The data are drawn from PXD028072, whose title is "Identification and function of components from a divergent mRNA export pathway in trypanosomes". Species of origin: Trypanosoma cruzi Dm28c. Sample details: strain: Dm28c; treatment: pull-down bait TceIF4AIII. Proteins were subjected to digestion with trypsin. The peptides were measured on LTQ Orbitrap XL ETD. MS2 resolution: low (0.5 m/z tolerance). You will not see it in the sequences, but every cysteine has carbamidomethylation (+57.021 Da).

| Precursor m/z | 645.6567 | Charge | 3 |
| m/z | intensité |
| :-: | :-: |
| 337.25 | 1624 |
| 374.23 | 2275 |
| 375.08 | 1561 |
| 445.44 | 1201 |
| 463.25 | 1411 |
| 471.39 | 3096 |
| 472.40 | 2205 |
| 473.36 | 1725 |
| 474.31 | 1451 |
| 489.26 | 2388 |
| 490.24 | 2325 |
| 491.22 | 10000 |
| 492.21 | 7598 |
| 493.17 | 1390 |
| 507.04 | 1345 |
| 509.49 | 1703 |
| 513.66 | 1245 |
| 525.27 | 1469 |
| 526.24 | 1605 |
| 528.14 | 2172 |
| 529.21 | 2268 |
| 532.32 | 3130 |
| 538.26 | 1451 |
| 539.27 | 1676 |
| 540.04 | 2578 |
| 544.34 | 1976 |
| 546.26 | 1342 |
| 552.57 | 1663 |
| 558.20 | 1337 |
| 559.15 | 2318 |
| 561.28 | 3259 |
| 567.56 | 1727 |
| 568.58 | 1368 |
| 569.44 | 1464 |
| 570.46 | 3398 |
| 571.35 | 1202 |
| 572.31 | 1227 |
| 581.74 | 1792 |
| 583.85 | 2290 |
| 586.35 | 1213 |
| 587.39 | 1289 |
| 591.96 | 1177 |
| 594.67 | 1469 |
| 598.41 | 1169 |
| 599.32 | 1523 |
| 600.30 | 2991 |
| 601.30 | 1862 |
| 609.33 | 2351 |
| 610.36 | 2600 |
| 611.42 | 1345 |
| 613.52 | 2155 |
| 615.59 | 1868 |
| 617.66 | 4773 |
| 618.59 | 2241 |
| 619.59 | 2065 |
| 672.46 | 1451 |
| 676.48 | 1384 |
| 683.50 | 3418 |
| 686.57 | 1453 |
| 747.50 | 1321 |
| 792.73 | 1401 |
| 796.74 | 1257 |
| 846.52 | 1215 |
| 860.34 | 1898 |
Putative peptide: ESDM(+15.99)RDELM(+15.99)LIVPVQK
Estimated confidence: 99%
Chemical formula: C81H139N21O29S2
Calculated monoisotopic mass: 1933.9489 Da
Bond coverage: 5 of 15
Neutral mass: 1933.948 Da
Residues whose order the peaks leave open: E1-M9, V14-K16
Fragment ions: [(374.23, "y3+"), (471.39, "y4+"), (561.28, "b9-H2O++"), (570.46, "y5+"), (571.35, "y5+ M+1"), (683.50, "y6+"), (796.74, "y7+")]